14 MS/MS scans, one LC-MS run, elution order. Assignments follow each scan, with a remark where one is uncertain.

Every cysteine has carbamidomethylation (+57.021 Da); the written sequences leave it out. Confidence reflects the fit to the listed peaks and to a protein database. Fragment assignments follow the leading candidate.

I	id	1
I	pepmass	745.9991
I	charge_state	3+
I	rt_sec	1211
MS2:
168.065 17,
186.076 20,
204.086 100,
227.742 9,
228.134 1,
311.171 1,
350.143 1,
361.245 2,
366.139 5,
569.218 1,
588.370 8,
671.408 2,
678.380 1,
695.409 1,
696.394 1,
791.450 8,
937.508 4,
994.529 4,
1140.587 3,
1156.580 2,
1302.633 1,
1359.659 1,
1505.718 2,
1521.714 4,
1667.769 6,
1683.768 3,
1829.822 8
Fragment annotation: no ion series assigned
First choice: not identified

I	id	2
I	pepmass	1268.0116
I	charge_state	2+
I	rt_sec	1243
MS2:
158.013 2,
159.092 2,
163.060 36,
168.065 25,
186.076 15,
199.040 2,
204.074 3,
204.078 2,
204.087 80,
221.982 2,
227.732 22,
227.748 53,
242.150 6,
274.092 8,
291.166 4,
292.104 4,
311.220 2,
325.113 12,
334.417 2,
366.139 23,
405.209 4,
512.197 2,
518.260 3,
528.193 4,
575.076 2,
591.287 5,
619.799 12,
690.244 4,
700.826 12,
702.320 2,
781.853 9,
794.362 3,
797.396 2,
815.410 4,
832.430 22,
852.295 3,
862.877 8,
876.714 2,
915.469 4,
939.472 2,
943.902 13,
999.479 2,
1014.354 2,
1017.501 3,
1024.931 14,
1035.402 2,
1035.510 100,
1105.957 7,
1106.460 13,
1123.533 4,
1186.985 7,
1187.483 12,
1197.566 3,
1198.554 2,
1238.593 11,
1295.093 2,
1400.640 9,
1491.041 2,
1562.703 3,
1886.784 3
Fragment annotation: {"Imm-W": 159.092, "HexNAc-2H2O oxonium": 168.065, "HexNAc-H2O oxonium": 186.076, "HexNAc oxonium": 204.087, "b2": 242.150, "y3": 291.166, "HexHexNAc oxonium": 366.139, "y4": 405.209, "Y1^2": 518.260, "Hex2HexNAc oxonium": 528.193, "y5": 591.287, "Y2^2": 619.799, "Y3^2": 700.826, "y6-NH3": 702.320, "Y4^2": 781.853, "Y0": 832.430, "Y5^2": 862.877, "Y1": 1035.510, "Y2": 1238.593, "Y3": 1400.640, "Y4": 1562.703}
First choice: LQWNGSK carrying about 1703 Da of N-glycan of unsettled composition
Certainty: fairly confident

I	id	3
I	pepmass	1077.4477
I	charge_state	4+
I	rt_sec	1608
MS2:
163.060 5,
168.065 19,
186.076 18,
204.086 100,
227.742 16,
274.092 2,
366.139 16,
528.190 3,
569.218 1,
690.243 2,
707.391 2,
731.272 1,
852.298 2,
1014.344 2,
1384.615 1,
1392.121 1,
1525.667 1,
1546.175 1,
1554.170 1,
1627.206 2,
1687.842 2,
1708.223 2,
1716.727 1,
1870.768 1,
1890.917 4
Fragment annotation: no ion series assigned
First choice: unknown

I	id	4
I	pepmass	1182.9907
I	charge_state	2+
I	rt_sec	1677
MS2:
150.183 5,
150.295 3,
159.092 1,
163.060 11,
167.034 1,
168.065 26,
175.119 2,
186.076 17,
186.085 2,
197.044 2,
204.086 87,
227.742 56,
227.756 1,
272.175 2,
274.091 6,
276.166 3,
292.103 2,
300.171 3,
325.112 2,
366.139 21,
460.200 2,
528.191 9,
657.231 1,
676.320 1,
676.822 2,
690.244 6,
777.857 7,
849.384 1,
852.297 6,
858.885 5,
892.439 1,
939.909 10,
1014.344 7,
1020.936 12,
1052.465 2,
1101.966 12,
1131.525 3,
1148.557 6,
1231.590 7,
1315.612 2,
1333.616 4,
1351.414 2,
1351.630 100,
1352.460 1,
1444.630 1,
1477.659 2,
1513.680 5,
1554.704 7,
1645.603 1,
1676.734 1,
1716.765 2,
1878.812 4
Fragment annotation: {"Imm-W": 159.092, "HexNAc-2H2O oxonium": 168.065, "y1": 175.119, "HexNAc-H2O oxonium": 186.076, "HexNAc oxonium": 204.086, "a2": 272.175, "y2": 276.166, "b2": 300.171, "HexHexNAc oxonium": 366.139, "b3": 460.200, "Hex2HexNAc oxonium": 528.191, "Y1^2": 676.320, "Y1^2 iso1": 676.822, "Y2^2": 777.857, "y7": 849.384, "Y3^2": 858.885, "Y4^2": 939.909, "Y5^2": 1020.936, "Y0": 1148.557, "Y1": 1351.630, "Y2": 1554.704, "Y3": 1716.765, "Y4": 1878.812}
First choice: IWCLGNETR plus an N-glycan near 1216 Da; its composition is open
Certainty: fairly confident

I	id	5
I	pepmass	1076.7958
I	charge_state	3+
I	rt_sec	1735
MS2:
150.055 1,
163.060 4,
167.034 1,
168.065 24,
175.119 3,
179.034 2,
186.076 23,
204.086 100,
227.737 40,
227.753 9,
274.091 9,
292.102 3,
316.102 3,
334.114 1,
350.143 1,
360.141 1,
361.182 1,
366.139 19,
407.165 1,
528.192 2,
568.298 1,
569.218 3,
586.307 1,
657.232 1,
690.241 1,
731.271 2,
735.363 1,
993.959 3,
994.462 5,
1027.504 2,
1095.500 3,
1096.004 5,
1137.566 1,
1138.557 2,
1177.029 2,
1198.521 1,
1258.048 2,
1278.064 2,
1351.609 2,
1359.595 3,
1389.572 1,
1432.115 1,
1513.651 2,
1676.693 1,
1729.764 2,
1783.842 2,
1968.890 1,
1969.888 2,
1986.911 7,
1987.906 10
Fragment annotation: {"HexNAc-2H2O oxonium": 168.065, "y1": 175.119, "HexNAc-H2O oxonium": 186.076, "HexNAc oxonium": 204.086, "b3": 360.141, "y3": 361.182, "HexHexNAc oxonium": 366.139, "Hex2HexNAc oxonium": 528.192, "b5-H2O": 568.298, "b5": 586.307, "y7": 735.363, "Y1^2": 993.959, "Y1^2 iso1": 994.462, "Y2^2": 1095.500, "Y2^2 iso1": 1096.004, "y11": 1198.521, "Y0": 1783.842, "Y1": 1986.911, "Y1 iso1": 1987.906}
First choice: EETLLYDNATSSVADR plus an N-glycan near 1445 Da; its composition is open
Certainty: fairly confident

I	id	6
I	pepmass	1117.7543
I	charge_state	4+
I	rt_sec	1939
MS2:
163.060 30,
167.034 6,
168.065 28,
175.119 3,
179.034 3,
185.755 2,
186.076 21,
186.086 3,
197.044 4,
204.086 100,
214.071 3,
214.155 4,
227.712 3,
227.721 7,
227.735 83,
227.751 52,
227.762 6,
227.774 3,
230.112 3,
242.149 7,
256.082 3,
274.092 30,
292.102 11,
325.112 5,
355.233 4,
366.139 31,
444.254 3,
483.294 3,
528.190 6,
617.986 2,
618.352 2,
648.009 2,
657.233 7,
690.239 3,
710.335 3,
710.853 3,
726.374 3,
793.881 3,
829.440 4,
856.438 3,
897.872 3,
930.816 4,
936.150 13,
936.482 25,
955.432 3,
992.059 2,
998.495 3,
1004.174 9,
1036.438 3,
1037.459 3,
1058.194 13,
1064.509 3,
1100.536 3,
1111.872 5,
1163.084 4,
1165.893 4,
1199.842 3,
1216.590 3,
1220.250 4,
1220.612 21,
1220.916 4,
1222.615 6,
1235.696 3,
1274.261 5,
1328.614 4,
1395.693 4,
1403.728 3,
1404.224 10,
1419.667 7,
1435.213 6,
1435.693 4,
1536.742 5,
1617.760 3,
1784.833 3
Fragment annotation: {"HexNAc-2H2O oxonium": 168.065, "y1": 175.119, "HexNAc-H2O oxonium": 186.076, "HexNAc oxonium": 204.086, "a2": 214.155, "b2": 242.149, "b3": 355.233, "HexHexNAc oxonium": 366.139, "y4": 444.254, "b4": 483.294, "Hex2HexNAc oxonium": 528.190, "Y1^3": 936.150, "Y1^3 iso1": 936.482, "Y4^3": 1111.872, "Y5^3": 1165.893, "y11": 1216.590, "Y1^2": 1403.728, "Y1^2 iso1": 1404.224}
First choice: QLLQTQVASPAIHPPVSYNDTAPR plus an N-glycan near 1865 Da; its composition is open
Certainty: fairly confident

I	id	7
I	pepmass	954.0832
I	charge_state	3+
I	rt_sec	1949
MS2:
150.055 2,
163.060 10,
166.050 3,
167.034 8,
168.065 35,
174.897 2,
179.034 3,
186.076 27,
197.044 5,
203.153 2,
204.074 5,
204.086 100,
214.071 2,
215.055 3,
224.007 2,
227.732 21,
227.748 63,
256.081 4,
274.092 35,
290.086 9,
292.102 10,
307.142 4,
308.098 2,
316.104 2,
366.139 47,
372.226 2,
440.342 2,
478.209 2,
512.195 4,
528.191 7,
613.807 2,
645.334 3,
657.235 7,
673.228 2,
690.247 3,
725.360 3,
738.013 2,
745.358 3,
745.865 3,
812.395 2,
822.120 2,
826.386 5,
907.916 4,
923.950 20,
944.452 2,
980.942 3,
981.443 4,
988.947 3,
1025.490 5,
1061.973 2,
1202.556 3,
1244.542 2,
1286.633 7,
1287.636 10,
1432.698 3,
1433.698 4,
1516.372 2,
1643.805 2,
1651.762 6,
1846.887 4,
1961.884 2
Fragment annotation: {"HexNAc-2H2O oxonium": 168.065, "HexNAc-H2O oxonium": 186.076, "HexNAc oxonium": 204.086, "y2": 307.142, "HexHexNAc oxonium": 366.139, "Hex2HexNAc oxonium": 528.191, "y6": 725.360, "Y3^3": 738.013, "y7": 812.395, "Y1^2": 923.950, "Y2^2": 1025.490, "y11": 1202.556, "Y0": 1643.805, "Y1": 1846.887}
First choice: LTNISTAMSGVYVCK with an N-glycan of about 1216 Da, composition not settled
Certainty: fairly confident

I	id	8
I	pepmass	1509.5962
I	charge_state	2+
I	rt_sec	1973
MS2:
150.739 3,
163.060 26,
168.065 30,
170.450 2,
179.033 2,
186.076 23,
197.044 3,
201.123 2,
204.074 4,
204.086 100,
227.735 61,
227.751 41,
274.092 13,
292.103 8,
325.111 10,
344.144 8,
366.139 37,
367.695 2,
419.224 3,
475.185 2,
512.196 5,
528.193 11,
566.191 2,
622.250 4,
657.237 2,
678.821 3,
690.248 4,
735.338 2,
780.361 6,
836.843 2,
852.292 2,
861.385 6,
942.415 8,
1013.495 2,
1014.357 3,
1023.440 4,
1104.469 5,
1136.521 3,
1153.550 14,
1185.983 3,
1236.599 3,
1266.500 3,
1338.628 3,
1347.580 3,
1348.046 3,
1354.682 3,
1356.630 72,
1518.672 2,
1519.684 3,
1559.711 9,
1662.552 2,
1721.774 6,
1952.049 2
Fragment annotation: {"HexNAc-2H2O oxonium": 168.065, "HexNAc-H2O oxonium": 186.076, "a2": 201.123, "HexNAc oxonium": 204.086, "b3": 344.144, "HexHexNAc oxonium": 366.139, "y4": 419.224, "b4": 475.185, "Hex2HexNAc oxonium": 528.193, "b5": 622.250, "Y1^2": 678.821, "b6": 735.338, "Y2^2": 780.361, "Y3^2": 861.385, "Y4^2": 942.415, "Y5^2": 1023.440, "Y0": 1153.550, "Y1": 1356.630, "Y2": 1559.711, "Y3": 1721.774}
First choice: DLDMFINASK with an N-glycan of about 1865 Da, composition not settled
Certainty: fairly confident

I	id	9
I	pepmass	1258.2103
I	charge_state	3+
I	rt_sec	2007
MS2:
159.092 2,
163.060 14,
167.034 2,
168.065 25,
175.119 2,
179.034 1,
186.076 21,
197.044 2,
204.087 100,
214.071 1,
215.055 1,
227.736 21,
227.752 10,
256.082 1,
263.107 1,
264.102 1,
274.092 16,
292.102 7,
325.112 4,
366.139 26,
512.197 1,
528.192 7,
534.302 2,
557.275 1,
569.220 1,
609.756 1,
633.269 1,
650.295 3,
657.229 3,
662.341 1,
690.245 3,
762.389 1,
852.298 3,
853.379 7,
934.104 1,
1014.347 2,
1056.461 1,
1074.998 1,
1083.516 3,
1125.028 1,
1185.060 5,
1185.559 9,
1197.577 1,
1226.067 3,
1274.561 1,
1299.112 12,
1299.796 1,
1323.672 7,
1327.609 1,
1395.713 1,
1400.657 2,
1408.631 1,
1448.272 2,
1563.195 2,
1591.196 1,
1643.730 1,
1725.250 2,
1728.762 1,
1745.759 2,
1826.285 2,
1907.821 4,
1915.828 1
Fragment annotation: {"HexNAc-2H2O oxonium": 168.065, "y1": 175.119, "HexNAc-H2O oxonium": 186.076, "HexNAc oxonium": 204.087, "HexHexNAc oxonium": 366.139, "Hex2HexNAc oxonium": 528.192, "y4": 534.302, "y11^2": 662.341, "y6": 762.389, "Y2^3": 934.104, "y19-NH3^2": 1074.998, "y19^2": 1083.516, "Y0^2": 1197.577, "Y1^2": 1299.112, "y11": 1323.672, "Y2^2": 1400.657, "Y5^2": 1643.730}
First choice: LDPPCTNTTAPSTYLNNPYVR, glycosylated (about 1378 Da of glycan, composition uncertain)
Certainty: fairly confident

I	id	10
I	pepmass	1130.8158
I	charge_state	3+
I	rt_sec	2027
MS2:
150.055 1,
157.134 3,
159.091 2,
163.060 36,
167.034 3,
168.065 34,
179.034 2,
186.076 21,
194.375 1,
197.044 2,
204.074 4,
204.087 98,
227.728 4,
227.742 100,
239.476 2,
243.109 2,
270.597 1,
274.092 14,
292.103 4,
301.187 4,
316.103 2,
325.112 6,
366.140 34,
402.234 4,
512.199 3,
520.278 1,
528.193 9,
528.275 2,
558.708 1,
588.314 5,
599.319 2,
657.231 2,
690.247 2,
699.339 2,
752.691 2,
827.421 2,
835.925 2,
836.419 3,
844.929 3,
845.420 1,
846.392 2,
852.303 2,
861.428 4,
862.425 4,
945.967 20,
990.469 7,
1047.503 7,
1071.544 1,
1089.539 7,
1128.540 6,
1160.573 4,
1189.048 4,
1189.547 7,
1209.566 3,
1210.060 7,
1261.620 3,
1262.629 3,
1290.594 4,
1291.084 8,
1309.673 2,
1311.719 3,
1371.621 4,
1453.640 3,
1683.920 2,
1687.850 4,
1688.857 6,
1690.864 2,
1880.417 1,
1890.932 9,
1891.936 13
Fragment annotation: {"a2": 157.134, "Imm-W": 159.091, "HexNAc-2H2O oxonium": 168.065, "HexNAc-H2O oxonium": 186.076, "HexNAc oxonium": 204.087, "int(NQ)": 243.109, "y3": 301.187, "HexHexNAc oxonium": 366.140, "y4": 402.234, "Hex2HexNAc oxonium": 528.193, "b5": 528.275, "y5": 588.314, "b6": 599.319, "Y3^3": 752.691, "b8": 827.421, "y7": 861.428, "y7 iso1": 862.425, "Y1^2": 945.967, "y8": 990.469, "Y2^2": 1047.503, "y9": 1089.539, "Y3^2": 1128.540, "y10": 1160.573, "Y4^2": 1209.566, "Y4^2 iso1": 1210.060, "y11": 1261.620, "y11 iso1": 1262.629, "Y5^2": 1290.594, "Y5^2 iso1": 1291.084, "Y0": 1687.850, "Y0 iso1": 1688.857, "Y1": 1890.932, "Y1 iso1": 1891.936}
First choice: AINQTAVECIWTGPK carrying about 1703 Da of N-glycan of unsettled composition
Certainty: fairly confident

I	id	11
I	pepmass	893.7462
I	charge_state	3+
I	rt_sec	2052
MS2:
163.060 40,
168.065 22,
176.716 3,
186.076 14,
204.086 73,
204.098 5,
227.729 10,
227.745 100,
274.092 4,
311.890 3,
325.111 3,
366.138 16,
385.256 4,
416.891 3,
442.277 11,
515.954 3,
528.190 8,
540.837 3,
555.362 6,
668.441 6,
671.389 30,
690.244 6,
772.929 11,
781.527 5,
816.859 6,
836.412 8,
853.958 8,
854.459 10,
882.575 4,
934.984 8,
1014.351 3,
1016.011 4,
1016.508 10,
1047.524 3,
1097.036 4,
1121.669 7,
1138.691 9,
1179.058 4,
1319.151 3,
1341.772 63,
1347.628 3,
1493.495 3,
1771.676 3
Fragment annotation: {"HexNAc-2H2O oxonium": 168.065, "HexNAc-H2O oxonium": 186.076, "HexNAc oxonium": 204.086, "HexHexNAc oxonium": 366.138, "y3": 385.256, "y4": 442.277, "Hex2HexNAc oxonium": 528.190, "y5": 555.362, "y6": 668.441, "Y1^2": 671.389, "Y2^2": 772.929, "y7": 781.527, "Y3^2": 853.958, "Y3^2 iso1": 854.459, "y8": 882.575, "Y4^2": 934.984, "Y5^2": 1016.011, "Y0": 1138.691, "Y1": 1341.772}
First choice: AN[+1540.5285]ATLLLGPLR
Certainty: fairly confident
PTMs: an N-glycan of composition HexNAc2Hex7 on N2
Formula: C109H187N17O59
Mass error: +0.5 ppm
Bonds covered: 6 of 10
Order taken from the database: A1-A3, P9-R11

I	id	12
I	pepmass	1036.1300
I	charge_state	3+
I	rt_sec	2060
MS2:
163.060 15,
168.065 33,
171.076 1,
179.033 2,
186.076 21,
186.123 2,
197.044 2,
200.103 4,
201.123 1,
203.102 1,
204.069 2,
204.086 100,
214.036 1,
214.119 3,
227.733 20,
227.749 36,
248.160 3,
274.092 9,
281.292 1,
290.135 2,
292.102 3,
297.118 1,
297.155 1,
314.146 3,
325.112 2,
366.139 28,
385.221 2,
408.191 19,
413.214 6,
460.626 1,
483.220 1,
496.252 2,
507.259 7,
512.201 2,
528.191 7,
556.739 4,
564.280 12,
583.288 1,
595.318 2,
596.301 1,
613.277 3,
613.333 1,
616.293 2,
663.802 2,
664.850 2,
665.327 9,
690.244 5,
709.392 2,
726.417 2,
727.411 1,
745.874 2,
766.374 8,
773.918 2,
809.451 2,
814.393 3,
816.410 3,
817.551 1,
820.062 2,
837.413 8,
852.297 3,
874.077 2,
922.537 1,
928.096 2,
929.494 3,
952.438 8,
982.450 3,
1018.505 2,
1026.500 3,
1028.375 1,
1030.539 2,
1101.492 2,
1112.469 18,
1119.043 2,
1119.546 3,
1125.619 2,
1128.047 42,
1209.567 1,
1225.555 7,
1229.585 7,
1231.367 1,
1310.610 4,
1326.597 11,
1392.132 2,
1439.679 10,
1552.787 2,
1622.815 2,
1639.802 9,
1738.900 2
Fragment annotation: {"HexNAc-2H2O oxonium": 168.065, "HexNAc-H2O oxonium": 186.076, "int(NV-CO)": 186.123, "b2": 200.103, "int(SI)": 201.123, "int(TT)": 203.102, "HexNAc oxonium": 204.086, "int(NV)": 214.119, "y2": 248.160, "b3-NH3": 297.118, "b3": 314.146, "HexHexNAc oxonium": 366.139, "a4": 385.221, "y3": 408.191, "b4": 413.214, "b5-NH3": 483.220, "y4": 507.259, "Hex2HexNAc oxonium": 528.191, "y10^2": 556.739, "y5": 564.280, "b6-H2O": 595.318, "b6-NH3": 596.301, "y11^2": 613.277, "b6": 613.333, "y12^2": 663.802, "y6": 665.327, "b7-NH3": 709.392, "b7": 726.417, "y7": 766.374, "b8-H2O": 809.451, "Y2^3": 820.062, "y8": 837.413, "Y3^3": 874.077, "b9-H2O": 922.537, "Y4^3": 928.096, "y9": 952.438, "Y0^2": 1026.500, "y10": 1112.469, "Y1^2": 1128.047, "y11": 1225.555, "Y2^2": 1229.585, "Y3^2": 1310.610, "y12": 1326.597, "y13": 1439.679, "y15": 1639.802}
First choice: AQNVSILTLCDATTGVCTK with an N-glycan of about 1054 Da, composition not settled
Certainty: fairly confident

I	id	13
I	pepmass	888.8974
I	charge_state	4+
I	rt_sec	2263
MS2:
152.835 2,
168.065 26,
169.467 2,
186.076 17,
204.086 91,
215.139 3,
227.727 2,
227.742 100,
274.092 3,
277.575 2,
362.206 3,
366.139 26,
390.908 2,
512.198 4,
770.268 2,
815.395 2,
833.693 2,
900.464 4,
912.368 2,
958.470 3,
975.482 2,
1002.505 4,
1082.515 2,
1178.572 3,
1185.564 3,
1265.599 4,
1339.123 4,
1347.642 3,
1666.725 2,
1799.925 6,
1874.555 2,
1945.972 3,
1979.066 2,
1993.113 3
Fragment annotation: {"HexNAc-2H2O oxonium": 168.065, "HexNAc-H2O oxonium": 186.076, "HexNAc oxonium": 204.086, "b2": 215.139, "b3": 362.206, "HexHexNAc oxonium": 366.139, "HexHexNAcFuc oxonium": 512.198, "Y1^2": 900.464, "y9-NH3": 958.470, "y9": 975.482, "Y1": 1799.925, "Y1+Fuc": 1945.972}
First choice: TLFLFPNQTGFPSK carrying about 1956 Da of N-glycan of unsettled composition
Certainty: fairly confident

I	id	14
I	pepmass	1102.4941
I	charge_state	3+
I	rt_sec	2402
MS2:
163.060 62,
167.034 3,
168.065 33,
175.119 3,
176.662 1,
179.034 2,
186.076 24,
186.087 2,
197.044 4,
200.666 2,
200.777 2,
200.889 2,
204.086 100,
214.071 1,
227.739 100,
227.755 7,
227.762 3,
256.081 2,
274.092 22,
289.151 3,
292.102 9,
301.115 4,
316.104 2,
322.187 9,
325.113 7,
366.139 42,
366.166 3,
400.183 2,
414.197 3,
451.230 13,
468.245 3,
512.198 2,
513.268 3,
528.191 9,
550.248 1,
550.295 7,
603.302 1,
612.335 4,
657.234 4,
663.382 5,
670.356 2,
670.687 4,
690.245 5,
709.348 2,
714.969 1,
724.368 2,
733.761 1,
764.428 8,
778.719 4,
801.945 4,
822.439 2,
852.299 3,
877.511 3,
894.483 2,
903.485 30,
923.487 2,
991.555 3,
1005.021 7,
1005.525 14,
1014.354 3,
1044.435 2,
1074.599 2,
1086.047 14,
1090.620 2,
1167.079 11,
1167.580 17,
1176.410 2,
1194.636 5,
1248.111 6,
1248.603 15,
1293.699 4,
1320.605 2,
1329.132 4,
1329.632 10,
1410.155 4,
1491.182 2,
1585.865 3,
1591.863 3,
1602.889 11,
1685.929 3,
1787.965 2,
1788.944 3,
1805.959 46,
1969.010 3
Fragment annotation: {"HexNAc-2H2O oxonium": 168.065, "y1": 175.119, "HexNAc-H2O oxonium": 186.076, "int(GQ)": 186.087, "HexNAc oxonium": 204.086, "int(DGQ)": 301.115, "y2": 322.187, "HexHexNAc oxonium": 366.139, "b4": 400.183, "int(DGQL)": 414.197, "y3": 451.230, "b5": 513.268, "Hex2HexNAc oxonium": 528.191, "y4": 550.295, "b6": 612.335, "y5": 663.382, "Y2^3": 670.356, "Y2^3 iso1": 670.687, "b7-NH3": 709.348, "Y3^3": 724.368, "y6": 764.428, "Y0^2": 801.945, "b8-NH3": 822.439, "y7": 877.511, "Y1^2": 903.485, "b9-NH3": 923.487, "y8": 991.555, "Y2^2": 1005.021, "Y2^2 iso1": 1005.525, "Y3^2": 1086.047, "y9": 1090.620, "Y4^2": 1167.079, "Y4^2 iso1": 1167.580, "Y5^2": 1248.111, "Y5^2 iso1": 1248.603, "Y0": 1602.889, "Y1": 1805.959}
First choice: VDGQLVNLTLVEFR with an N-glycan of about 1703 Da, composition not settled
Certainty: fairly confident

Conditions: Enzymatic digestion was performed using trypsin. The experiment used HCD for fragmentation.